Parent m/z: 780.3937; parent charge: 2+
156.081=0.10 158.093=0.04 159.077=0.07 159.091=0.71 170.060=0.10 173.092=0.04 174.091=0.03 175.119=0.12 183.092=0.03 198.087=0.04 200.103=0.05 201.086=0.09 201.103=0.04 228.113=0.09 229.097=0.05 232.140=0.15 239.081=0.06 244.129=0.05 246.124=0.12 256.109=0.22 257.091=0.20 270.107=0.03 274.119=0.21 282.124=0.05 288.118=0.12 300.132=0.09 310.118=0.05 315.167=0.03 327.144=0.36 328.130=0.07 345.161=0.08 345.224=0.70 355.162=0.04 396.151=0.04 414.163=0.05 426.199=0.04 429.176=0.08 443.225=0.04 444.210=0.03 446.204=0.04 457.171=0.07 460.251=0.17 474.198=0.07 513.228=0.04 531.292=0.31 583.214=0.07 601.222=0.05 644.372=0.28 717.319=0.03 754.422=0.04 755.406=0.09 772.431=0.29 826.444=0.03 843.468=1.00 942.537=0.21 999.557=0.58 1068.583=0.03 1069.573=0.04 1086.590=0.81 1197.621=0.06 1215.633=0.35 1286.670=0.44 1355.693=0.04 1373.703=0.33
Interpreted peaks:
175.119: y1
232.140: y2
345.224: y3
460.251: y4
531.292: y5
644.372: y6
772.431: y7
843.468: y8
942.537: y9
999.557: y10
1086.590: y11
1215.633: y12
1286.670: y13
1373.703: y14
274.119: b2
474.198: b4
717.319: b7
158.093: y1-NH3
443.225: y4-NH3
754.422: y7-H2O
755.406: y7-NH3
826.444: y8-NH3
1068.583: y11-H2O
1069.573: y11-NH3
1197.621: y12-H2O
1355.693: y14-H2O
256.109: b2-H2O
327.144: b3-H2O
246.124: a2
446.204: a4
159.077: SA internal
173.092: AE-CO internal
200.103: AQ internal
201.086: AE internal
244.129: SGV internal
270.107: SAE-H2O internal
288.118: SAE internal
315.167: SGVA internal
159.091: immonium W
Peptide: WSAESGVAQIADLGR - 0.99
PTMs: none
Precursor error: -0.7 ppm
Share of listed intensity explained: 84%
Cleavages seen: 14 of 14
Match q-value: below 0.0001
Protein match: Universal stress protein family protein (SPO3527, Q5LMN6)
Location: 87-101
Species: Ruegeria pomeroyi
Observed mass: 1558.773 Da
Residues whose order the peaks leave open: none

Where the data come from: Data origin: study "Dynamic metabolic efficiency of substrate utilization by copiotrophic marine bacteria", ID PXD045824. Organisms in this study: Alteromonas macleodii and Ruegeria pomeroyi DSS-3. Sample details: strain: DSS-3; material: cells; medium: glucose + acetate. Proteolytic enzyme: trypsin. Measured on Orbitrap Fusion.